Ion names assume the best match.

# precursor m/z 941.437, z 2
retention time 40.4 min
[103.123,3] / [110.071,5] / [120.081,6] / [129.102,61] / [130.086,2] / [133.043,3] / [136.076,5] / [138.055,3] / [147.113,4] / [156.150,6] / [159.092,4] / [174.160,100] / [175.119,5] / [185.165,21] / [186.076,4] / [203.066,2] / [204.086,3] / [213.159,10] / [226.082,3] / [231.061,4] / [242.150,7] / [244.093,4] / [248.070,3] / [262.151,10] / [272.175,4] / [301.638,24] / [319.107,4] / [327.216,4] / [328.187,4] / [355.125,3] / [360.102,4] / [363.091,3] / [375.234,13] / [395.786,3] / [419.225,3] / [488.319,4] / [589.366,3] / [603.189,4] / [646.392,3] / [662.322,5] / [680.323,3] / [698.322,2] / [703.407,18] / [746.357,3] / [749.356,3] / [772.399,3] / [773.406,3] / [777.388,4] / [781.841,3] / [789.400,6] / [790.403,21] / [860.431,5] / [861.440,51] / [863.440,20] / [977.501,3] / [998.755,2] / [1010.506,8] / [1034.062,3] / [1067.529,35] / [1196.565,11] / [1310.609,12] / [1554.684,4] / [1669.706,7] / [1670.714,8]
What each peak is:
y1+ +R	175.119
y2+ +S	262.151
y3+ +L	375.234
y4+ +I	488.319
y5+ +T	589.366
y6+ +G	646.392
y7+ +G	703.407
y8+ +C[Carbamidomethyl]	863.440
y9+ +F	1010.506
y10+ +G	1067.529
y11+ +E	1196.565
y12+ +N	1310.609
y14+ +DE	1554.684
y15+ +D	1669.706
b2+ +LV	213.159
b3+ +D	328.187
a2+	185.165
internal DDE	360.102
immonium F	120.081
immonium C(cam)	133.043
y15+ isotope	1670.714
Candidate: LVDDENEGFC[Carbamidomethyl]GGTILSR [near certain, 99%]
Modified residues: carbamidomethylation on C10
Calculated monoisotopic mass: 1880.8574 Da
Explained intensity: 35%
Bond coverage: 14 of 16
Protein match: coagulation factor Xa (f10.L, Q6PAG2)
Precursor neutral mass: 1880.859 Da
Order taken from the database: L1-V2, D4-E5

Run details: The sample comes from Xenopus laevis. Experimental condition: material: calvaria bone (frontoparietal); time: stage NF60 (metamorphic tadpole). Enzymatic digestion was performed using trypsin. Instrument and fragmentation method: Q Exactive HF-X, HCD.